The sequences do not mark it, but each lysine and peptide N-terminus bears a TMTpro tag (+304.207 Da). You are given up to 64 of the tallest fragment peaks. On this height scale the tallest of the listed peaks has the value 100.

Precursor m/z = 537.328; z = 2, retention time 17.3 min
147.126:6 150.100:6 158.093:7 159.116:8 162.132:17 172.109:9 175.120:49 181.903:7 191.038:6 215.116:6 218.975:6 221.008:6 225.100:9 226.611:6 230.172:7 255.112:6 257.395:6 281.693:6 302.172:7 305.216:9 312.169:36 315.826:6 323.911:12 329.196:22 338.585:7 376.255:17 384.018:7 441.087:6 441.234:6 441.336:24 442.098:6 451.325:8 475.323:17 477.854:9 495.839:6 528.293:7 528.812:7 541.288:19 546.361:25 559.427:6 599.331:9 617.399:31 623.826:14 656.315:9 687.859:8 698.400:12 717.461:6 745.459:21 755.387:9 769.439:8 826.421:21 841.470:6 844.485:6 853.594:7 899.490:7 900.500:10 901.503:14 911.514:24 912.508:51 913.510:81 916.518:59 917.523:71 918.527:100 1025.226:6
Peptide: AVAAQPGR
Match confidence: 0.99
Modified residues: only the fixed ones | Molecular formula: C40[13C]7H81N13[15N]2O13 | Theoretical neutral mass: 1072.6314 Da | Cleavages seen: 6 of 7 | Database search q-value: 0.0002 | Source protein: Histone acetyltransferase KAT5 (Kat5, Q8CHK4) | Species: Mus musculus | Precursor neutral mass: 1072.641 Da | Stretches of unproven order: P6-G7
Peaks accounted for:
147.126 6 ?
150.100 6 ?
158.093 7 y1-NH3
159.116 8 ?
162.132 17 ?
172.109 9 ?
175.120 49 y1
181.903 7 ?
191.038 6 ?
215.116 6 y2-NH3
218.975 6 ?
221.008 6 ?
225.100 9 ?
226.611 6 ?
230.172 7 ?
255.112 6 ?
257.395 6 ?
281.693 6 ?
302.172 7 ?
305.216 9 whole tag
312.169 36 y3-NH3
315.826 6 ?
323.911 12 ?
329.196 22 y3
338.585 7 ?
376.255 17 b1
384.018 7 ?
441.087 6 ?
441.234 6 ?
441.336 24 ?
442.098 6 ?
451.325 8 ?
475.323 17 b2
477.854 9 ?
495.839 6 ?
528.293 7 y5
528.812 7 parent-NH3++
541.288 19 ?
546.361 25 b3
559.427 6 ?
599.331 9 y6
617.399 31 b4
623.826 14 ?
656.315 9 ?
687.859 8 ?
698.400 12 y7
717.461 6 a5
745.459 21 b5
755.387 9 ?
769.439 8 ?
826.421 21 ?
841.470 6 ?
844.485 6 ?
853.594 7 ?
899.490 7 ?
900.500 10 ?
901.503 14 ?
911.514 24 ?
912.508 51 ?
913.510 81 ?
916.518 59 ?
917.523 71 ?
918.527 100 ?
1025.226 6 ?

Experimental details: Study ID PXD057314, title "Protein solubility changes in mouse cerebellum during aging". Source species: Mus musculus. Sample conditions: run type: fraction series; material: cerebellum; fraction: 54. The digesting enzyme was trypsin. Precursors were fragmented using HCD; instrument: Orbitrap Exploris 480.